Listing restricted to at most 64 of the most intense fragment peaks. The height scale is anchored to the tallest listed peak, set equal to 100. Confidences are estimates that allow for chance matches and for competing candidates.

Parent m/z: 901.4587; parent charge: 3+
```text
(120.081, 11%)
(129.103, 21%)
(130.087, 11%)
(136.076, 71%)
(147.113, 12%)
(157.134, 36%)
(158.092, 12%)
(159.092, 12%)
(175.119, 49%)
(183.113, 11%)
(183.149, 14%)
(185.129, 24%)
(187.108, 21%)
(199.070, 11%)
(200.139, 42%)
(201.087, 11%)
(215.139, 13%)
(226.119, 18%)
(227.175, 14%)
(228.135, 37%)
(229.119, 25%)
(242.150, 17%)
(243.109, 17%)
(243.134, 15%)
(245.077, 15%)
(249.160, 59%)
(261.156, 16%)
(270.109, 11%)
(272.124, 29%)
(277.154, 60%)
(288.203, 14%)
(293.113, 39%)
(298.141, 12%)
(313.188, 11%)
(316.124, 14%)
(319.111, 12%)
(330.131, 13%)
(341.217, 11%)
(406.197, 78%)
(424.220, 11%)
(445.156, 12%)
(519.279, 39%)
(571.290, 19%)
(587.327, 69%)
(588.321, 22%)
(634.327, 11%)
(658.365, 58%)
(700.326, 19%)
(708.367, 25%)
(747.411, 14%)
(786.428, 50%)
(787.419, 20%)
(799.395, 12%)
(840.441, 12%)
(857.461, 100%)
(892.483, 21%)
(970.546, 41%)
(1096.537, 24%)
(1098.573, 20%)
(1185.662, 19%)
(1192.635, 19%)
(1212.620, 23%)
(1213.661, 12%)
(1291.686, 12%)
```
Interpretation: IYELLDSIDVDDVNQLAQAGNQIR
Match confidence: fairly high, 90%
Molecular formula: C116H188N32O42
Calculated monoisotopic mass: 2701.3559 Da
Explained intensity: 59%
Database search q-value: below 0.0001
Source protein: Phosphoenolpyruvate synthase (ppsA, B4EX56)
Organism: Proteus mirabilis
Observed mass: 2701.354 Da
Peak assignments: 136.076 = imm Y, 157.134 = int(LA-CO), 158.092 = y1-NH3, 175.119 = y1, 185.129 = int(LA), 215.139 = int(EL-CO), 227.175 = int(LL), 229.119 = int(LD), 242.150 = int(QL), 243.109 = int(NQ), 243.134 = int(EL), 249.160 = a2, 277.154 = b2, 288.203 = y2, 293.113 = int(YE), 313.188 = int(QLA), 330.131 = int(DVD), 406.197 = b3, 445.156 = int(DVDD), 519.279 = b4, 587.327 = y5, 658.365 = y6, 786.428 = y7, 840.441 = y8-NH3, 857.461 = y8, 970.546 = y9

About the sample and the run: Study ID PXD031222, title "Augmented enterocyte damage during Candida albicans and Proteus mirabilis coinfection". Organisms in this study: Candida albicans and Proteus mirabilis HI4320. Conditions of this sample: strain: HI4320; medium: KBM cell culture medium; treatment: none (unconditioned medium); time: 5 h. Digested with trypsin. The instrument in this experiment was Q Exactive HF.